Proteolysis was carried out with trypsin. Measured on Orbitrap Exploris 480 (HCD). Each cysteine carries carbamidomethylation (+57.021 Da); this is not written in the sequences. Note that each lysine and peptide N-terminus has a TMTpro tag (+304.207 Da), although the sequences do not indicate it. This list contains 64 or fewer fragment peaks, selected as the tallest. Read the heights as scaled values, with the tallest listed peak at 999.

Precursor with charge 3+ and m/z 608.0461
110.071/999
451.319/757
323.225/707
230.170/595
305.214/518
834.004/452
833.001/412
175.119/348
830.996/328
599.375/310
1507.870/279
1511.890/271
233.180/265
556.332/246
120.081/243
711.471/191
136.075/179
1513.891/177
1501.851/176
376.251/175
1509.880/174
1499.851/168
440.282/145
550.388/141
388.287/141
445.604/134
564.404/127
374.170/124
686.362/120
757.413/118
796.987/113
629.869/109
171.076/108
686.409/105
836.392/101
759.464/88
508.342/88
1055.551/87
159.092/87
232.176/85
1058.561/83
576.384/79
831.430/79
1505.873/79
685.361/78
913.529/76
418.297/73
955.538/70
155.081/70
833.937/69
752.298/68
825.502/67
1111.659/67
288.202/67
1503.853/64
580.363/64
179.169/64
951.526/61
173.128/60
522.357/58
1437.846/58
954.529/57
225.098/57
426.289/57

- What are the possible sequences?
  AKTSDFLK [near certain]

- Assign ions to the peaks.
  120.08 = imm F, 305.21 = tag ion, 376.25 = b1, 451.32 = y1, 556.33 = b5²⁺, 564.40 = y2, 629.87 = b6²⁺, 686.41 = b7²⁺, 711.47 = y3, 913.53 = y5, 1111.66 = b5

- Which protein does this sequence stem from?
  Actin-related protein 2/3 complex subunit 2 (ARPC2, O15144), residues 268 to 275.

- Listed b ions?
  b1, b5, b6 and b7.

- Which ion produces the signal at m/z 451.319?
  Peak m/z 451.319 -> y1: the last residue (K), charge 1+.

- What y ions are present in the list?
  y1, y2, y3 and y5.